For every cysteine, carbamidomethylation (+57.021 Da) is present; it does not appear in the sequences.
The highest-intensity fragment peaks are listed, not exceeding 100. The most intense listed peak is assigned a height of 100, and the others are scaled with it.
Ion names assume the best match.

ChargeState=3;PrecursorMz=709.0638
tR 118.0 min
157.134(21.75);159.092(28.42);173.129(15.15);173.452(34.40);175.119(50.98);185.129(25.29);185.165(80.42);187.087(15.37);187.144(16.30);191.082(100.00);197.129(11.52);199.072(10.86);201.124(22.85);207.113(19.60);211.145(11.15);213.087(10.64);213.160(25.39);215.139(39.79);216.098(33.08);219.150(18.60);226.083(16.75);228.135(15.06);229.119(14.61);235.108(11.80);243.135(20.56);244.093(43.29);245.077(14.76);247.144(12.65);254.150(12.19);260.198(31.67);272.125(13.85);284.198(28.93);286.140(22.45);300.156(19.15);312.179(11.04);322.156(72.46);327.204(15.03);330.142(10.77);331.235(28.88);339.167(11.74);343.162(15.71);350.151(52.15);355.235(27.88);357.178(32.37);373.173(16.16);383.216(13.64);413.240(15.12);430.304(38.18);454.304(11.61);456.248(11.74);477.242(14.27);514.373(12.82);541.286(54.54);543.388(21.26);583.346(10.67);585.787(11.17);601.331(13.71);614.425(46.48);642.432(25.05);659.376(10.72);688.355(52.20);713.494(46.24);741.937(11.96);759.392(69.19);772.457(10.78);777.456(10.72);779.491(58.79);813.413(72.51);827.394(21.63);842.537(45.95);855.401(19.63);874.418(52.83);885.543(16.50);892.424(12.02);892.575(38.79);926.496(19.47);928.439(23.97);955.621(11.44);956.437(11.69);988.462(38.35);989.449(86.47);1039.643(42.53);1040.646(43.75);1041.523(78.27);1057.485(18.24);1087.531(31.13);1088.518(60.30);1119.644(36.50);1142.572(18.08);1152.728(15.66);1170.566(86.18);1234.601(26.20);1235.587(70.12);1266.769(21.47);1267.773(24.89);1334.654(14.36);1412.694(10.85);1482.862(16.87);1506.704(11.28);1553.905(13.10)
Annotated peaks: 260.198 y2, 331.235 y3, 430.304 y4, 543.388 y5, 614.425 y6, 713.494 y7, 842.537 y8, 955.621 y9, 215.139 b2, 601.331 b5, 813.413 b7, 926.496 b8, 1041.523 b9, 1170.566 b10, 585.787 b10++, 1412.694 b12, 197.129 b2-H2O, 228.135 b4-NH3++, 187.144 a2, 1142.572 a10, 284.198 internal VAI, 300.156 internal EVA, 355.235 internal AIVA, 413.240 internal LEVA
Proposed peptides:
* ITTREPDLDELEVAIVAIK | 0.99
Elemental formula: C94H161N23O32; Calculated monoisotopic mass: 2124.1678 Da; Precursor error: +0.8 ppm; Cleavages seen: 13 of 18; Species: Fusobacterium nucleatum; Order not shown by the fragments: I1-T2, T3-E5, P6-D7, I18-K19
Likely co-fragmented peptide: YWASLGDVFVNDAFGTAHR (3+, m/z 709.34): 175.119 y1, 312.179 y2, 350.151 b2, 383.216 y3, 541.286 y5, 688.355 y6, 759.392 y7, 874.418 y8, 892.424 b8, 988.462 y9, 1087.531 y10, 1234.601 y11

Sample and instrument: Species sampled: Fusobacterium nucleatum subsp. nucleatum ATCC 23726. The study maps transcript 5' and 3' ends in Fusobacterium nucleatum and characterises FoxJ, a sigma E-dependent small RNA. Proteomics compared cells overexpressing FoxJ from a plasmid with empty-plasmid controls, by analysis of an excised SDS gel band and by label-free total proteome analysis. The sample: strain: ATCC 23726; material: cells; genome: NZ_CP028109.1. The protein sample was treated with trypsin for digestion. The fragmentation method was HCD, and the measurements were made on Orbitrap Fusion.